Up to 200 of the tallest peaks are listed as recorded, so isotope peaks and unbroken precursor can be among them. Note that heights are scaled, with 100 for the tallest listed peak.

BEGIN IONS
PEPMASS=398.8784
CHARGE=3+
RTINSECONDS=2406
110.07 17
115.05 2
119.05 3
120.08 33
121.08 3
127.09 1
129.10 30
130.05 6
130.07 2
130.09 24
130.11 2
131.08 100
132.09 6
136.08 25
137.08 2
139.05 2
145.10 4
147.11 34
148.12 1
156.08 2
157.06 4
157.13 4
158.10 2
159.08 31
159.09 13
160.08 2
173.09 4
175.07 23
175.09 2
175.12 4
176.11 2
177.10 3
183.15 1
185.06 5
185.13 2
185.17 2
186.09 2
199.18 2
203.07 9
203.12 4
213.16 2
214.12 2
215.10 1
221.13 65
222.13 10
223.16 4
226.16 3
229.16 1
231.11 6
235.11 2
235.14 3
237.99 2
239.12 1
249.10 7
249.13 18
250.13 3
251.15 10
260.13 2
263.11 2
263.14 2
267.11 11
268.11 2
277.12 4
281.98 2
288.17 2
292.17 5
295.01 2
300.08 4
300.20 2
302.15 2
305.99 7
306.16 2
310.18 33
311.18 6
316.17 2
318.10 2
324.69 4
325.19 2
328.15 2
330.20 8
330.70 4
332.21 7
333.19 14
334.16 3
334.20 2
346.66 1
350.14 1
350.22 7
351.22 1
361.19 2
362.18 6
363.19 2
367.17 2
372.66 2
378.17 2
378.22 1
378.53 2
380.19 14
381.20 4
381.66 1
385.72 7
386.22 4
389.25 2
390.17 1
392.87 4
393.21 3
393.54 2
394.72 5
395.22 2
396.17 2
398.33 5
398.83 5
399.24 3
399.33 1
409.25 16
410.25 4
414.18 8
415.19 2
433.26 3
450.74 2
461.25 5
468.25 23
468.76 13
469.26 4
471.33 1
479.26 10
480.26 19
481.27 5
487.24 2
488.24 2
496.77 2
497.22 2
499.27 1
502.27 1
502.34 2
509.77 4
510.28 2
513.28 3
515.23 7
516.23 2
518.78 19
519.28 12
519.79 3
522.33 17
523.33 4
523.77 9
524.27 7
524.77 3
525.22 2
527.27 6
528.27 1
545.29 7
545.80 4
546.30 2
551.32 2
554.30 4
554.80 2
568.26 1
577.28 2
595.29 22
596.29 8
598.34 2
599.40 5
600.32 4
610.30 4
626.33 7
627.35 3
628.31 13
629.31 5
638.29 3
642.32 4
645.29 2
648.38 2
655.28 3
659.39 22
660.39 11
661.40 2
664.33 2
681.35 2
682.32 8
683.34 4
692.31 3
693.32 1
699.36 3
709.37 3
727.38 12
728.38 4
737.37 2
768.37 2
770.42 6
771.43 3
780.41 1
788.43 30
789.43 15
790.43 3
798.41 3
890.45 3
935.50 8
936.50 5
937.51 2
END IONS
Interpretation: SATFEHLVYK
ID confidence: 0.99
Modifications: none
Molecular formula: C56H83N13O16
Precursor error: +4.4 ppm
Bonds covered: 9 of 9
Precursor neutral mass: 1193.613 Da
Fragment ions: 110.07 imm(H), 120.08 imm(F), 121.08 imm(F) isotope, 129.10 y1-H2O, 130.09 y1-NH3, 131.08 a2, 132.09 a2 isotope, 136.08 imm(Y), 137.08 imm(Y) isotope, 145.10 int AT-CO, 147.11 y1, 148.12 y1 isotope, 159.08 b2, 160.08 b2 isotope, 173.09 int AT, 185.17 int LV-CO, 213.16 int LV, 221.13 int TF-CO, 222.13 int TF-CO isotope, 223.16 int HL-CO, 231.11 int TF-H2O, 235.14 int VY-CO, 239.12 int EH-CO, 249.10 int EH-H2O, 249.13 int TF, 250.13 int TF isotope, 251.15 int HL, 260.13 b3, 263.14 int VY, 267.11 int EH, 268.11 int EH isotope, 277.12 int FE, 292.17 y2-H2O, 310.18 y2, 311.18 y2 isotope, 328.15 b6-H2O++, 330.20 y5++, 330.70 y5++ isotope, 350.22 int HLV, 351.22 int HLV isotope, 362.18 int EHL-H2O, 363.19 int EHL-H2O isotope, 378.17 int TFE, 380.19 int EHL, 381.20 int EHL isotope, 385.72 y6-H2O++, 386.22 y6-H2O++ isotope, 392.87 precursor-H2O+++, 393.21 precursor-H2O+++ isotope, 393.54 precursor-H2O+++ 2nd isotope, 394.72 y6++, 395.22 y6++ isotope, 396.17 int FEH-H2O, 409.25 y3, 410.25 y3 isotope, 414.18 int FEH, 415.19 int FEH isotope, 468.25 y7++, 468.76 y7++ isotope, 469.26 y7++ 2nd isotope, 479.26 int EHLV, 509.77 y8-H2O++, 510.28 y8-H2O++ isotope, 513.28 int HLVY, 515.23 int TFEH, 516.23 int TFEH isotope, 518.78 y8++, 519.28 y8++ isotope, 519.79 y8++ 2nd isotope, 522.33 y4, 523.33 y4 isotope, 527.27 int FEHL, 528.27 int FEHL isotope, 545.29 y9-H2O++, 545.80 y9-H2O++ isotope, 546.30 y9-H2O++ 2nd isotope, 554.30 y9++, 554.80 y9++ isotope, 655.28 b6-H2O, 659.39 y5, 660.39 y5 isotope, 661.40 y5 2nd isotope, 768.37 b7-H2O, 770.42 y6-H2O, 771.43 y6-H2O isotope, 788.43 y6, 789.43 y6 isotope, 790.43 y6 2nd isotope, 935.50 y7, 936.50 y7 isotope, 937.51 y7 2nd isotope

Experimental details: The sample derives from Homo sapiens. Fragmentation method: HCD.